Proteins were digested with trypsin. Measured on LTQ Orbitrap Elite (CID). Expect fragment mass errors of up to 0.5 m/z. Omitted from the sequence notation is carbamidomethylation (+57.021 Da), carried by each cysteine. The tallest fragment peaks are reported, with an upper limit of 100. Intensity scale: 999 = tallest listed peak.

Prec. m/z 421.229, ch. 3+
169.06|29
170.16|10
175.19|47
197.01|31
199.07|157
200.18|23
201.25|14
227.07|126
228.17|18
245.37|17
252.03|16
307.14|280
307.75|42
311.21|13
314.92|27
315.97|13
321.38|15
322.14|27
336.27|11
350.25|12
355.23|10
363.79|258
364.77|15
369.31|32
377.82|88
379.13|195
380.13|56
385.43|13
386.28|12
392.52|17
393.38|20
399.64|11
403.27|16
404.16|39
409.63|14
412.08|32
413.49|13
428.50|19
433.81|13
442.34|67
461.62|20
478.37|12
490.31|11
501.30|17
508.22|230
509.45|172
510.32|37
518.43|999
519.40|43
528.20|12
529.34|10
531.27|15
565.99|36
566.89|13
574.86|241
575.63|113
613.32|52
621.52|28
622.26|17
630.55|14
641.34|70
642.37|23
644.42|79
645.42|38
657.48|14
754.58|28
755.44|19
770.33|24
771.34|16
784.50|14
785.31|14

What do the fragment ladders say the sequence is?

The precursor ion (m/z 421.229, charge 3+) has a neutral mass of 1260.665 Da.

Start at 19.018 (water plus a proton) and follow the y series from the C-terminus:
y1 175.19: +156.17 = R
y2 322.14: +146.95 = F
y3 379.13: +56.99 = G
y4 508.22: +129.09 = E
Taking the last y ion from MH+ leaves 753.45 = residues left unassigned

In the b series, reading runs from the N-terminus and begins at a proton (1.007):
b2 227.07: +226.06 = possibly E + P, or L/I + L/I (order not shown)
b? 641.34: +414.27 = residues left unassigned
b? 754.58: +113.24 = L/I

These singly charged ions give only part of the sequence: [226.06 Da][414.27 Da]LEGFR. L = Leu or Ile.

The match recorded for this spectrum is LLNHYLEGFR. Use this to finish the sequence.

226.06 = LL (calculated 226.168)
414.27 = NHY (calculated 414.165)
Whole peptide: calculated 1260.662 Da, measured 1260.665.

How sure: 99%
Annotation: 175.19: y1 | 199.07: a2 | 227.07: b2 | 322.14: y2 | 377.82: b6^2+ | 379.13: y3 | 380.13: y3 isotope | 442.34: b7^2+ | 508.22: y4 | 518.43: y8^2+ | 574.86: y9^2+ | 641.34: b5 | 642.37: b5 isotope | 754.58: b6